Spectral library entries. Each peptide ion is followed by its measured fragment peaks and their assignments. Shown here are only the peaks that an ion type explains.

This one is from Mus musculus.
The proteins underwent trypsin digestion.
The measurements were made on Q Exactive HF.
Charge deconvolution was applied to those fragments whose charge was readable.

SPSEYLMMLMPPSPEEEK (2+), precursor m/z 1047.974
167.081	1	b2-H2O
185.092	1	b2
401.165	2	b4
477.199	2	internal PSEY
564.229	3	b5
631.294	7	y5
659.302	2	b6-H2O
677.314	3	b6
790.348	3	b7-H2O
815.382	2	y7
912.430	100	y8
1025.460	2	y9-H2O
1043.472	19	y9
1156.556	4	y10
Confidence in the match: 99%

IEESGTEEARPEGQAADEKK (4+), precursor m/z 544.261
147.113	21	y1
203.103	6	internal TE-CO
213.087	16	internal TE-H2O
215.139	79	a2
231.097	30	internal TE
240.134	6	internal EK-H2O
241.082	10	internal EE-H2O
243.134	57	b2
258.145	6	internal EK
259.092	13	internal EE
275.208	25	y2
386.240	14	y3-H2O
386.694	6	y7-NH3^2
404.250	17	y3
553.603	6	y15^3
590.315	13	y5
601.624	14	y17^3
661.351	8	y6
1228.630	14	y11
1299.667	87	y12
1428.709	100	y13
1539.738	24	y14-H2O
1557.754	99	y14
1715.823	50	y16
1784.842	18	y17-H2O
1802.851	49	y17
Confidence in the match: 99%